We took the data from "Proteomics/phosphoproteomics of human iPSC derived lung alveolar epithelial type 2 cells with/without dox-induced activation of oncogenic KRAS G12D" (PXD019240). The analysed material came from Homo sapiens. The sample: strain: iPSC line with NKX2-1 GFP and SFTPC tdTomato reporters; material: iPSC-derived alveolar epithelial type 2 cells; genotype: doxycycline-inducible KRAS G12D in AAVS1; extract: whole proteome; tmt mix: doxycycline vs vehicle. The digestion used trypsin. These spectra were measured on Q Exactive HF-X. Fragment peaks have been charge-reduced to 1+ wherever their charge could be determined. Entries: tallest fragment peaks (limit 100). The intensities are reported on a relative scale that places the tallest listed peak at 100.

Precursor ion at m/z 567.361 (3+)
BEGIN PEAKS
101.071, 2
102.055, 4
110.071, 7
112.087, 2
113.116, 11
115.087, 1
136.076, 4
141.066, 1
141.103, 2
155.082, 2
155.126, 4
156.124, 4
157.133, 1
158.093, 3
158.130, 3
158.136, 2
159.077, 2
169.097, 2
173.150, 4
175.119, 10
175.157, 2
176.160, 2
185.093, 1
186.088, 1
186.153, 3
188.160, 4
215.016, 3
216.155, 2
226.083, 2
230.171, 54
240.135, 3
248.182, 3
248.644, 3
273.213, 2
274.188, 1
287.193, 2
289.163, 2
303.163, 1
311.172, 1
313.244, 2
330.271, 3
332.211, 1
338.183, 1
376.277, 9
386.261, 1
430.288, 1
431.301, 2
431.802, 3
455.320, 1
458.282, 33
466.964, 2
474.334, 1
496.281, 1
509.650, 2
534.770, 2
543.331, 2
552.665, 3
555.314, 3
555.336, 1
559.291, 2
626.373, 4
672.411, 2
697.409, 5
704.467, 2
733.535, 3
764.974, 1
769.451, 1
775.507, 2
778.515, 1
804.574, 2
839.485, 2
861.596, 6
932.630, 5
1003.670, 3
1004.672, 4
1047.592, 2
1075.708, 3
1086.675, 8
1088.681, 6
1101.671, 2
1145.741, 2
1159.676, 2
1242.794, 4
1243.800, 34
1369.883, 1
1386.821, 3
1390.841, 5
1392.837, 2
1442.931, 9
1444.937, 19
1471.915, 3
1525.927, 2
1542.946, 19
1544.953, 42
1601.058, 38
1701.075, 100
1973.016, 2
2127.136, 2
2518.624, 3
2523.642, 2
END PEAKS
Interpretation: [+229.1629]-K[+100.0160]PAAAAGAK[+229.1629]K[+229.1629]
Estimated probability: 40%
Runners-up: something else - 60%
Neutral mass: 1699.061 Da
Peak annotations: 376.277 y1+, 733.535 y2+, 804.574 y3+, 861.596 y4+, 431.301 y4++, 932.630 y5+, 1003.670 y6+, 1145.741 y8+, 1242.794 y9+, 458.282 b1+, 555.336 b2+, 626.373 b3+, 697.409 b4+, 839.485 b6+, 430.288 a1+, 230.171 whole tag